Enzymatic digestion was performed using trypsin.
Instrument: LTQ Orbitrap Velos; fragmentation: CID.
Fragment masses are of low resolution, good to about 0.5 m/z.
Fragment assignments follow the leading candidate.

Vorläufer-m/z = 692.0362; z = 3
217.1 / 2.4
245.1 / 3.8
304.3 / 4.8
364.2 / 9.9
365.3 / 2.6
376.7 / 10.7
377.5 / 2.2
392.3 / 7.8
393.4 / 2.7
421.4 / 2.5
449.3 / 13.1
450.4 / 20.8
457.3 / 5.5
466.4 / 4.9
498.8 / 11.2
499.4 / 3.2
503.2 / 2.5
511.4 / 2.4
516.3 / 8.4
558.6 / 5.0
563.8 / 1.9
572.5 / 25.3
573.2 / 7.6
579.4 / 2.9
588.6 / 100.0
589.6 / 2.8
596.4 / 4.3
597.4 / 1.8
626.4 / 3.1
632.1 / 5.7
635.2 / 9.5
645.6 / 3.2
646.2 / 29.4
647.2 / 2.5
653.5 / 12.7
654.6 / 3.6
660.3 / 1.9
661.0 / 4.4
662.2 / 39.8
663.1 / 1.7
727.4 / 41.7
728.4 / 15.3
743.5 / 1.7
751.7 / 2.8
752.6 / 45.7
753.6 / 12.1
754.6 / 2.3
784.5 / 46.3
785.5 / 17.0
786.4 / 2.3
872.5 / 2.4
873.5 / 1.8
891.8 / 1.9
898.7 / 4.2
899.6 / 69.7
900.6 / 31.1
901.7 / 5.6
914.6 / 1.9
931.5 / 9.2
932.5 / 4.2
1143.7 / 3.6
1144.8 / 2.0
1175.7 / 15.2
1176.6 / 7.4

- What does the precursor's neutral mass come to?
  With 1.00728 as the proton mass, (m/z − 1.00728) × 3 = 2073.087 Da.

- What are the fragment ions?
  * 304.3 = y2
* 364.2 = y6++
* 450.4 = b7++
* 466.4 = y8++
* 498.8 = b8++
* 516.3 = y4
* 572.5 = b9++
* 579.4 = y10-H2O++
* 588.6 = y10++
* 646.2 = b10++
* 653.5 = b5
* 654.6 = b5 13C
* 662.2 = y11++
* 727.4 = y6
* 728.4 = y6 13C
* 752.6 = b6
* 753.6 = b6 13C
* 784.5 = y7
* 785.5 = y7 13C
* 899.6 = b7
* 900.6 = b7 13C
* 931.5 = y8
* 932.5 = y8 13C
* 1143.7 = b9
* 1144.8 = b9 13C
* 1175.7 = y10
* 1176.6 = y10 13C

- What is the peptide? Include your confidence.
  (tmt)-GGIPVVFPFFGPNPDER - confident

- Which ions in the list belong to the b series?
  b5, b6, b7, b8, b9 and b10.